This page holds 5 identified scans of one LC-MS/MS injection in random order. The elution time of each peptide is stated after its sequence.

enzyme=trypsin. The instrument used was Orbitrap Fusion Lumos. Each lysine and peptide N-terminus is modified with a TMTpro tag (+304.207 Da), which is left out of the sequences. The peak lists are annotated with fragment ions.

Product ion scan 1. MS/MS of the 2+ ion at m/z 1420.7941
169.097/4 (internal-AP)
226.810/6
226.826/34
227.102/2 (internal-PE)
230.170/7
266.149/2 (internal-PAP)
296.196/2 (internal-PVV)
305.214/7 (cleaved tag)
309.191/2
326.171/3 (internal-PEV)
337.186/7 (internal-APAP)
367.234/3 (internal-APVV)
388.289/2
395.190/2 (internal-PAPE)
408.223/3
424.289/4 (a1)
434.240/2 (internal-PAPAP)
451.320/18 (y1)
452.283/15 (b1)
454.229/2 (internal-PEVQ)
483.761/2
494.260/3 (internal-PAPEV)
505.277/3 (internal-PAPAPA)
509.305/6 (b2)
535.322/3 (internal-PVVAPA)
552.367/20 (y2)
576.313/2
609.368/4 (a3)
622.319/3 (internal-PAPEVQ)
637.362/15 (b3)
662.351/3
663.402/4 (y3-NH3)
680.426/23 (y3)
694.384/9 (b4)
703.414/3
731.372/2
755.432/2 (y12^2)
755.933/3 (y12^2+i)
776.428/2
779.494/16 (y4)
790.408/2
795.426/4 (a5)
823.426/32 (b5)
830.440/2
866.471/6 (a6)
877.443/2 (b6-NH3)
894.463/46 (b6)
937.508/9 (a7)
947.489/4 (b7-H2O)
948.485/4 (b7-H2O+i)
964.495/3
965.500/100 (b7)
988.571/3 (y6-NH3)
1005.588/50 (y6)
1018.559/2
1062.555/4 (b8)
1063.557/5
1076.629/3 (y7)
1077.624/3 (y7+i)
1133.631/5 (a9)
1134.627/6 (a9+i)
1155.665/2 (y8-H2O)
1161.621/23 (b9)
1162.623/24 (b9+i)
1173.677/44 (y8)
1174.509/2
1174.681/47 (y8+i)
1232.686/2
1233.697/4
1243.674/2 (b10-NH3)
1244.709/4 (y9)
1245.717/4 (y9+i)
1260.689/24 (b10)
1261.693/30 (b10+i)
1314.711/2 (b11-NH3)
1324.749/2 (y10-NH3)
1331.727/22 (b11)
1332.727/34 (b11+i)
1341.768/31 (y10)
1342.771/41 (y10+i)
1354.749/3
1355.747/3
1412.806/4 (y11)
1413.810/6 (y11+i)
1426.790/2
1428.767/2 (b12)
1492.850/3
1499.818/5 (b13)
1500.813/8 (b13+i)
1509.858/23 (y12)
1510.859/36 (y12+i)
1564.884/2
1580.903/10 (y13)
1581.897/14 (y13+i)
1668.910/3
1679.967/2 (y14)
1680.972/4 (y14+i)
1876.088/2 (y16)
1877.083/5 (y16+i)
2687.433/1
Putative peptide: FGQGEAAPVVAPAPAPAPEVQTK (high)
RT: 68.5 min

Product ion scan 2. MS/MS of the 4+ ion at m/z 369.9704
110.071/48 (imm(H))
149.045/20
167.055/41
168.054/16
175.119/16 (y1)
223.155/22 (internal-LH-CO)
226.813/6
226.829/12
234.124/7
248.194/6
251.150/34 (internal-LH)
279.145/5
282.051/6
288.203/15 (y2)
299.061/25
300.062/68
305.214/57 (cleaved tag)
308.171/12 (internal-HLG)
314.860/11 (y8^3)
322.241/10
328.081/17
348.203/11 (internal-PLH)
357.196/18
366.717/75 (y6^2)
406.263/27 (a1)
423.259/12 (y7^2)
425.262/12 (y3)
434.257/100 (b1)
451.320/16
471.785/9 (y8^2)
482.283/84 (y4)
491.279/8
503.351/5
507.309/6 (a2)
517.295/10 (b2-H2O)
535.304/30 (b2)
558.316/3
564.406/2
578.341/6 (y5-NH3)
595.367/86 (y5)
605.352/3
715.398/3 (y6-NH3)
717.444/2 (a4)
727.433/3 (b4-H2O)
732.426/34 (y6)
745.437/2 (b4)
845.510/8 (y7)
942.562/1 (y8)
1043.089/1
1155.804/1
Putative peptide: ETPLHLGHLR (high)
RT: 49.4 min

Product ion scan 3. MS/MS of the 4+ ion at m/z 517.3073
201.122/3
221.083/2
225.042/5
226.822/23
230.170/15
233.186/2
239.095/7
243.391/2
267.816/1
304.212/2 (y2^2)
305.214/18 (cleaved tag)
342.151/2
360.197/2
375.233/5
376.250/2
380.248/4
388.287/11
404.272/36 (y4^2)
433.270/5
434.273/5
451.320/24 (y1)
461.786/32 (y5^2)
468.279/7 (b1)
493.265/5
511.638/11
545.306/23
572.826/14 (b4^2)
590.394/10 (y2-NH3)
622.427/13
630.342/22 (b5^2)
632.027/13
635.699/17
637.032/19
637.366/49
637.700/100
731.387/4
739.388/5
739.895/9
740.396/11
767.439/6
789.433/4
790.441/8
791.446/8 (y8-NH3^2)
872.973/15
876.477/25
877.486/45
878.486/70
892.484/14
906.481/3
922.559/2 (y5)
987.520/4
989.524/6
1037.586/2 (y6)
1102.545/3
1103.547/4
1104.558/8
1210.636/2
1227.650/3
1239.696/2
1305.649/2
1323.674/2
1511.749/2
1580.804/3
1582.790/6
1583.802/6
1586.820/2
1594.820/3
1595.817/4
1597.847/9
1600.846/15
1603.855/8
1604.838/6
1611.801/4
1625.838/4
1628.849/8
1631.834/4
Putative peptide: YEKDDSIRK (high)
RT: 44.1 min

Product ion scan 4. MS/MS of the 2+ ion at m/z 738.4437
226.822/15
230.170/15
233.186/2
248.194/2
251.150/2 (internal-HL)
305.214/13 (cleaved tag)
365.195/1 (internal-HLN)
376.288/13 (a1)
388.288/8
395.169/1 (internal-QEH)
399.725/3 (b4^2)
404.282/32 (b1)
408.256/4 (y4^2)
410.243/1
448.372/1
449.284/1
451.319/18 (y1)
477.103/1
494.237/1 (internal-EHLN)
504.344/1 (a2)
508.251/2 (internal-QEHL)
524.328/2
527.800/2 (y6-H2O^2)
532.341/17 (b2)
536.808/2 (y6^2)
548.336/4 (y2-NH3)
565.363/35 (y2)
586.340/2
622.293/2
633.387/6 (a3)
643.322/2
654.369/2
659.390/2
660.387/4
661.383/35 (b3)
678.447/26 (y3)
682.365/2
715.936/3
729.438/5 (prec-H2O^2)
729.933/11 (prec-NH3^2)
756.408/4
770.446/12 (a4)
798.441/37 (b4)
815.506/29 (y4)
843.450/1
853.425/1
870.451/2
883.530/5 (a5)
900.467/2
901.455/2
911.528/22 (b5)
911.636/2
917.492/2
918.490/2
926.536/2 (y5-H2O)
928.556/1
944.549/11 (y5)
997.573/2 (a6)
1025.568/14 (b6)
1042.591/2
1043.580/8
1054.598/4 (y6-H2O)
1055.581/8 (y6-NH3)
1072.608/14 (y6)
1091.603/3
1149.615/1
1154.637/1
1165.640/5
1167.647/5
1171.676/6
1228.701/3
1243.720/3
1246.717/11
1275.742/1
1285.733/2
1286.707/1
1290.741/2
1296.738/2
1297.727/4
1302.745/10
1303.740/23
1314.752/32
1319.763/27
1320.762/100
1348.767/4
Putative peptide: VQEHLNK (high)
RT: 41.8 min

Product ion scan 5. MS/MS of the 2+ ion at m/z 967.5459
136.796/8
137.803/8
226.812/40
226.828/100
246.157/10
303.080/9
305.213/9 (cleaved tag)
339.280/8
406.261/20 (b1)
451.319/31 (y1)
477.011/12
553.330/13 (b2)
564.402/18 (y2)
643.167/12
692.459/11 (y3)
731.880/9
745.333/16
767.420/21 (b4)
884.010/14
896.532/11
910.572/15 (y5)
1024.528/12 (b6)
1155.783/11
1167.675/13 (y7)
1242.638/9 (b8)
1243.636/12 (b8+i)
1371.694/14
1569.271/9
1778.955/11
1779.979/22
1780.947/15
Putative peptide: TFVDQEFAQIK (high)
RT: 77.9 min